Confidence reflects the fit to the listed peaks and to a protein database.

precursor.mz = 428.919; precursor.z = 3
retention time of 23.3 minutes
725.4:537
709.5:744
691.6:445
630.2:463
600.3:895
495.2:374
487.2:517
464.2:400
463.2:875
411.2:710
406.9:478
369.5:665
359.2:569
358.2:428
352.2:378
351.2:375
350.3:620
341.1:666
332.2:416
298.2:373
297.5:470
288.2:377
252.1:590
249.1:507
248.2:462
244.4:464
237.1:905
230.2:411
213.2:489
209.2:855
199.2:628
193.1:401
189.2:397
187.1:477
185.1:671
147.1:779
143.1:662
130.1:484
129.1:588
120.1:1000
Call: HVLLIDVHNPK 99%
Modifications: none
Molecular formula: C59H97N17O15
Theoretical neutral mass: 1283.7350 Da
Intensity explained: 29%
Bond coverage: 9 of 10
Protein: Peptidyl-prolyl cis-trans isomerase FKBP10 (FKBP10, Q96AY3)
Assigned peaks:
237.1 → b2
463.2 → b4
209.2 → a2
147.1 → y1
709.5 → y6
350.3 → b3
297.5 → y5²⁺
244.4 → y2
358.2 → y3
495.2 → y4

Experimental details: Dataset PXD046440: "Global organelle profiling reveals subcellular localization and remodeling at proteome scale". Species listed for the study: Homo sapiens and Human coronavirus OC43. The sample: strain: HEK293; material: cells. Enzyme: trypsin. The peptide ions were fragmented by HCD; the mass spectrometer was Orbitrap Fusion Lumos. Low-resolution MS/MS; allow 0.5 m/z on fragment masses.